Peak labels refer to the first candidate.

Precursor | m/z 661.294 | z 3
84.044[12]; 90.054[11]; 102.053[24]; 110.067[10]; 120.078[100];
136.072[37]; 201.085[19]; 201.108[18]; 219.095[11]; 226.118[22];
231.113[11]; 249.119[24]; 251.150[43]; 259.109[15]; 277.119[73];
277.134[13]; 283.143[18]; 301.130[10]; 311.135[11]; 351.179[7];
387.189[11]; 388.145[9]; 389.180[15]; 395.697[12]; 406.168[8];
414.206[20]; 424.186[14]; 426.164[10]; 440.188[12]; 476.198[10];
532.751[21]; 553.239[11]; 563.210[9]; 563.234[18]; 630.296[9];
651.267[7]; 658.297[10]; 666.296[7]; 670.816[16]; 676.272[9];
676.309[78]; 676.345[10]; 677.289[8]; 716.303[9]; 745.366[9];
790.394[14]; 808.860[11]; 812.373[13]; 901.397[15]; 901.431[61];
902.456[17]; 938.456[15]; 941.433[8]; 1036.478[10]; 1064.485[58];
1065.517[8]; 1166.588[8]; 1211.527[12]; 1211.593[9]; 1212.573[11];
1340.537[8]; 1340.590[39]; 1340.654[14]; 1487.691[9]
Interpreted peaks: 90.05 = y1 +A, 219.10 = y2 +E, 251.15 = b2 +IH, 414.21 = b3 +Y, 676.31 = b5 +FD, 387.19 = b6^2 +P, 901.43 = b7 +Q, 1064.49 = b8 +Y, 532.75 = b8^2, 1340.59 = b10 +FE, 1487.69 = b11 +F, 808.86 = b12^2 +E, 201.09 = y2-18, 658.30 = b5-18, 226.12 = int(PQ), 259.11 = int(FE-18), 277.12 = int(FE), 301.13 = int(HY), 389.18 = int(PQY), 424.19 = int(FEF), 426.16 = int(YFD), 84.04 = imm E-18, 120.08 = imm F
Peptide: IHYFDPQYFEFEFEA [99%]
Modified residues: none
Calculated mass: 1980.8570 Da
Explained intensity: 57%
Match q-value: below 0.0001
From protein: Eukaryotic translation initiation factor 3 subunit I (EIF3I, Q13347)
Protein's organism: Homo sapiens
Measured neutral mass: 1980.860 Da

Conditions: This one is from Homo sapiens. Tryptic peptides from 4 µg cell lysate, injected onto 2 m monolithic silica C18 capillary column (100 µm i.d.), 8 h gradient at 500 nL/min, TripleTOF 5600. Experimental condition: material: induced pluripotent stem cells; strain: 32R1-P32. Proteolysis: trypsin. Tandem mass spectra were obtained on TripleTOF 5600.